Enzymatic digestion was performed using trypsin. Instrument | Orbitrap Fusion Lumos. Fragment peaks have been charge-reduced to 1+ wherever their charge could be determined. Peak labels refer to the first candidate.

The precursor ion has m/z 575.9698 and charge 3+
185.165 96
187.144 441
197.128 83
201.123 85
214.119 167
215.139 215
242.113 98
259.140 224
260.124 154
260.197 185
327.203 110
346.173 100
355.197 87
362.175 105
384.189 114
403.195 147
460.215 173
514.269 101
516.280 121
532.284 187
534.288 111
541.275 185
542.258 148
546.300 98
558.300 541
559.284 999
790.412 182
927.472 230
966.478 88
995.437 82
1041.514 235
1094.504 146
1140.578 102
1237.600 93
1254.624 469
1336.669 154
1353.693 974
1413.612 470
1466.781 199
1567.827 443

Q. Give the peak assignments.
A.
260.20: y2 +LK
790.41: y6
927.47: y7 +H
1041.51: y8 +N
1140.58: y9 +V
1254.62: y10 +N
1353.69: y11 +V
1466.78: y12 +I
1567.83: y13 +T
260.12: b3 +SAT
1237.60: y10-NH3
1336.67: y11-NH3
242.11: b3-H2O
355.20: b4-H2O
187.14: int TI-CO
197.13: int TI-H2O
214.12: int VN
215.14: int TI
327.20: int IVN

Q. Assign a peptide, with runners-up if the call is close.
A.
1. SATIVNVNHWTNELK - high

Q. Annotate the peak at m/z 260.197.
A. It is y2 at m/z 260.197: the last 2 residues (LK), charge 1+.

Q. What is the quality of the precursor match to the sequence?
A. Computed m/z 575.9688, giving +1.7 ppm error.